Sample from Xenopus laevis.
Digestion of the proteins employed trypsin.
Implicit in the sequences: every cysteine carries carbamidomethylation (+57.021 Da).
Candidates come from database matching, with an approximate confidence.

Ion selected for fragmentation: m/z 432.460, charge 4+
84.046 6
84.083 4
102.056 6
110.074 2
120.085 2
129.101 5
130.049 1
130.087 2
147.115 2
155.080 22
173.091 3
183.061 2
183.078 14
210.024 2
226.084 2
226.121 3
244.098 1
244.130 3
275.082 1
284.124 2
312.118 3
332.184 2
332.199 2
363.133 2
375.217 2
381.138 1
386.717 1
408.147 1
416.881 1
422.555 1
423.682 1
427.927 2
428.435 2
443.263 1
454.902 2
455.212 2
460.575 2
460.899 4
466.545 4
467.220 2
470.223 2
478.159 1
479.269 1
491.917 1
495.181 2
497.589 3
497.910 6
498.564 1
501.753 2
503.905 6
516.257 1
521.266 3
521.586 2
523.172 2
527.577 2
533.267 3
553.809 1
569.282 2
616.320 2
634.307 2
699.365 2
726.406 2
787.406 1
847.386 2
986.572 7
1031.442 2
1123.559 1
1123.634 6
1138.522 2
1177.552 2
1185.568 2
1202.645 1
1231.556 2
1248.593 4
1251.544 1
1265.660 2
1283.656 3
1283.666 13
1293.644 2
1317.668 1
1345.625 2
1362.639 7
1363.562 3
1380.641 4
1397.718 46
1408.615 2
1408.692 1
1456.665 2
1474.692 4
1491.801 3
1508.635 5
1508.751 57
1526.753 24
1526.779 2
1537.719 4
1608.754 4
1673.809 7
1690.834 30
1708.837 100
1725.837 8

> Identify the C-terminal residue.
Residue: lysine (K).

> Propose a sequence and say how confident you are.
{"EAENCHTIRHFANK": 0.99}

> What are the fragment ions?
84.046,imm. E-H2O
84.083,imm. K-NH3
102.056,a1
110.074,imm. H
120.085,imm. F
129.101,y1-H2O
130.087,y1-NH3
147.115,y1
173.091,a2
183.078,b2-H2O
244.130,y2-NH3
312.118,b3-H2O
332.199,y3
375.217,y9^3
386.717,y6^2
443.263,y7^2
470.223,int HFAN
479.269,y4
527.577,b13^3
533.267,y13^3
553.809,y9-NH3^2
616.320,y5
699.365,y11^2
986.572,y8
1123.634,y9
1231.556,b10-NH3
1248.593,b10
1265.660,y10-H2O
1283.656,y10
1397.718,y11
1508.751,y12-H2O
1526.753,y12